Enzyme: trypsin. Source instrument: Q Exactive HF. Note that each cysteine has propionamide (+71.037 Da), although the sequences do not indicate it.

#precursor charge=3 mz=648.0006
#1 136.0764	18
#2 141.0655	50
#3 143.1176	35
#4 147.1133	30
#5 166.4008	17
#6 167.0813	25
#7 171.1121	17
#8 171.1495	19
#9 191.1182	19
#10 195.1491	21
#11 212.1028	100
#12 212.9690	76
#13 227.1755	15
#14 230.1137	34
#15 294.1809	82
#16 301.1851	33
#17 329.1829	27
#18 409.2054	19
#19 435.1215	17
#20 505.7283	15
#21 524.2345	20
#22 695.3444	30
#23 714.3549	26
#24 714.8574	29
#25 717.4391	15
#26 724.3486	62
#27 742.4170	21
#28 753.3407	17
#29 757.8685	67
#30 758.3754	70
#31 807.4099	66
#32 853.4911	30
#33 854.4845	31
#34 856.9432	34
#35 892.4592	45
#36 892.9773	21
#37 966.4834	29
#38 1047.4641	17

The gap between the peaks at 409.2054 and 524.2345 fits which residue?
Between the peaks lies a gap of 115.0291, matching aspartate (D), for which the residue mass is 115.0269.

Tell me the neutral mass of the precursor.
Computed: 1940.980 Da. Method: (m/z − 1.00728) × 3.

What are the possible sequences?
GTAVVSGEFKEISLDDFK - secure

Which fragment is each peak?
141.0655 b_2-H2O; 143.1176 AV-CO internal; 147.1133 y_1; 171.1121 AV internal; 212.1028 b_3-H2O; 230.1137 b_3; 294.1809 y_2; 301.1851 a_4; 329.1829 b_4; 409.2054 y_3; 524.2345 y_4; 714.3549 y_12++; 714.8574 y_12++ M+1; 724.3486 y_6; 757.8685 y_13++; 758.3754 b_15-H2O++; 807.4099 y_14++; 856.9432 y_15++; 892.4592 y_16++; 966.4834 y_8